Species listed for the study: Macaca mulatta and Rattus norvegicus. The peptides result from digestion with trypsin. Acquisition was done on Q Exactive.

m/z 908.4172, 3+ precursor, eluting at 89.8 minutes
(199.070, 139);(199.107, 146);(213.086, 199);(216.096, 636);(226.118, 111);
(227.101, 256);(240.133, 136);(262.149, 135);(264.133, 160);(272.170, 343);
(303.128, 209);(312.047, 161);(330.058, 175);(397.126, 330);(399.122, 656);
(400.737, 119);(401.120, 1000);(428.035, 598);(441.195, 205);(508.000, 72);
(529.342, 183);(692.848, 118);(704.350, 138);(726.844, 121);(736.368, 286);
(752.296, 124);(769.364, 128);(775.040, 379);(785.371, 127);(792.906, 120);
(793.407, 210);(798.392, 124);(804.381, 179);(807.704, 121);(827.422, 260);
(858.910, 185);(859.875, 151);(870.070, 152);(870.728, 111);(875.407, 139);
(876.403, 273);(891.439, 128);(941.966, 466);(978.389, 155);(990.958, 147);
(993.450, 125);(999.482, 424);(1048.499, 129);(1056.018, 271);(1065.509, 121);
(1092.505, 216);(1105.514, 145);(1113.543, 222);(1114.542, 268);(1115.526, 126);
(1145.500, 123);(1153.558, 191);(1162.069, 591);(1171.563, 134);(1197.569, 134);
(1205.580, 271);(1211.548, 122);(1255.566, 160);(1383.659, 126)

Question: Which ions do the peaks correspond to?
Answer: b2-NH3 = 199.070; b2 = 216.096; b3 = 303.128; y6(2+) = 400.737; internal PDLD = 441.195; y4 = 529.342; y12(2+) = 692.848; y13(2+) = 736.368; y14(2+) = 792.906; y14(2+) 13C = 793.407; y21(3+) = 807.704; y15-H3PO4(2+) = 827.422; y15(2+) = 876.403; y16-H3PO4(2+) = 891.439; y17-H3PO4(2+) = 941.966; y17(2+) = 990.958; y18-H3PO4(2+) = 999.482; y19-H3PO4(2+) = 1056.018; y20-H3PO4(2+) = 1113.543; y21-H3PO4(2+) = 1162.069; y22-H3PO4(2+) = 1205.580

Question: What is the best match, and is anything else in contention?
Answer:
- TNSPDLDTQS[Phospho]LSHSSGTDRDLLQR: confident